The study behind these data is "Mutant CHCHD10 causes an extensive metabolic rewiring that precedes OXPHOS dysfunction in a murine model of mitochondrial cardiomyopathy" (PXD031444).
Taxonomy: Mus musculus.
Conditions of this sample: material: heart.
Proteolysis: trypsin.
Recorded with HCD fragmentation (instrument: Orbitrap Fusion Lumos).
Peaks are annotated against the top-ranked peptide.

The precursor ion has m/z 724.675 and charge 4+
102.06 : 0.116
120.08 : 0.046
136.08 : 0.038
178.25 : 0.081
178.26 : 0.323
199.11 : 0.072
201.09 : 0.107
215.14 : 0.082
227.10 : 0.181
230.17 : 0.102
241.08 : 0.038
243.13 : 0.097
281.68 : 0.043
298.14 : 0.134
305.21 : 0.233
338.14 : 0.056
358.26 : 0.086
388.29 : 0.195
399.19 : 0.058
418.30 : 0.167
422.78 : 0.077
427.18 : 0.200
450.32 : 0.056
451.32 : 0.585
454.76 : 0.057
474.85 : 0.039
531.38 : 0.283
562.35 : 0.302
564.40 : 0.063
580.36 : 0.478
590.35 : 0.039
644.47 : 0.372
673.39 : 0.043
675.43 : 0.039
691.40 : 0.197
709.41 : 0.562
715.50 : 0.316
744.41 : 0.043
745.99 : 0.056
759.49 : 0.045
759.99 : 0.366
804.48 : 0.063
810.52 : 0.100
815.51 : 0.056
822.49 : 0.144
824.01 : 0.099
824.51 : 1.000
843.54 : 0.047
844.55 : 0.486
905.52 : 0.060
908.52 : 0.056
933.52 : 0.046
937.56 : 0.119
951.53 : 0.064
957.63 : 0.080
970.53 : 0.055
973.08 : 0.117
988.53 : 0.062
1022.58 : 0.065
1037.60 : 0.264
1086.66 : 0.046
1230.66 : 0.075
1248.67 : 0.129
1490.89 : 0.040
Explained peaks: 451.32: y1 +K(tmtpro) | 580.36: y2 +E | 709.41: y3 +E | 822.49: y4 +I | 951.53: y5 +E | 1022.58: y6 +A | 1248.67: y8 +PE | 905.52: y10(2+) +K(tmtpro)E | 418.30: b1 +(tmtpro)-L | 531.38: b2 +L | 644.47: b3 +L | 715.50: b4 +A | 844.55: b5 +E | 957.63: b6 +L | 759.99: b8(2+) +EK(tmtpro) | 824.51: b9(2+) +E | 937.56: b11(2+) +PE | 973.08: b12(2+) +A | 1037.60: b13(2+) +E | 562.35: y2-18 | 281.68: y2-18(2+) | 691.40: y3-18 | 804.48: y4-18 | 933.52: y5-18 | 1230.66: y8-18 | 815.51: b9-18(2+) | 199.11: EP-28 internal | 201.09: AE internal | 215.14: EL-28 internal | 227.10: EP internal | 243.13: EL internal | 298.14: PEA internal | 427.18: EPEA internal | 675.43: LEK(tmtpro) internal | 102.06: imm(E) | 305.21: cleaved tag
What it could be:
1. (tmtpro)-LLLAELEK(tmtpro)EPEAEIEEK(tmtpro) (confidence 99%)
Modifications: a TMTpro tag on the N-terminus, a TMTpro tag on K8 and a TMTpro tag on K17
Cleavages seen: 15 of 16
Protein: Inositol hexakisphosphate and diphosphoinositol-pentakisphosphate kinase 1 (Ppip5k1, A2ARP1)
Observed mass: 2894.671 Da
Stretches of unproven order: P10-E11